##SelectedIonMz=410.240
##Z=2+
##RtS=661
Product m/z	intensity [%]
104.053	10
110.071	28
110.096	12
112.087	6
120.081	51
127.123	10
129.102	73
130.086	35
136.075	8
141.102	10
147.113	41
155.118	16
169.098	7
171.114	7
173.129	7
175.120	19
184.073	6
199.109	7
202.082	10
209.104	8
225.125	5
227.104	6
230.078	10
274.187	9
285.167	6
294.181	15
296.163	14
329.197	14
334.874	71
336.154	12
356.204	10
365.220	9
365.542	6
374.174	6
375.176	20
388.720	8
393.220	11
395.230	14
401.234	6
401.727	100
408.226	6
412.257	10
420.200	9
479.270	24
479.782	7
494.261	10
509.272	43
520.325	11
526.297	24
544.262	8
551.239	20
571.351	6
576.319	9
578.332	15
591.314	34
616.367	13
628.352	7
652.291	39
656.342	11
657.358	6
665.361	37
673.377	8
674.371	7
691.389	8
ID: [Delta:H(2)C(2)]-KSVANFK
Est. probability: 90%
Modifications: an acetaldehyde adduct on the N-terminus | Theoretical neutral mass: 818.4650 Da | Bond coverage: 5 of 6 | Measured neutral mass: 818.465 Da | Stretches of unproven order: V3-A4
Marked peaks: immonium F (120.081) | a1 (127.123) | y1-H2O (129.102) | y1-NH3 (130.086) | y1 (147.113) | b1 (155.118) | int VA (171.114) | b2-NH3 (225.125) | y2 (294.181) | b4-NH3 (395.230) | p-H2O++ (401.234) | p-NH3++ (401.727) | y3 (408.226) | b4 (412.257) | b5-NH3 (509.272) | b5 (526.297) | y5 (578.332) | b6-NH3 (656.342) | y6 (665.361) | b6 (673.377)

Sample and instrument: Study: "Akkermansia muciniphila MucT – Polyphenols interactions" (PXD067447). The sample originates from Akkermansia muciniphila ATCC BAA-835. Conditions of this sample: strain: MucT (ATCC BAA-835); material: cells; medium: basal medium; treatment: vehicle control; time: 12 h. The peptides result from digestion with trypsin. Fragmentation was carried out by HCD, with Orbitrap Exploris 480 as the instrument.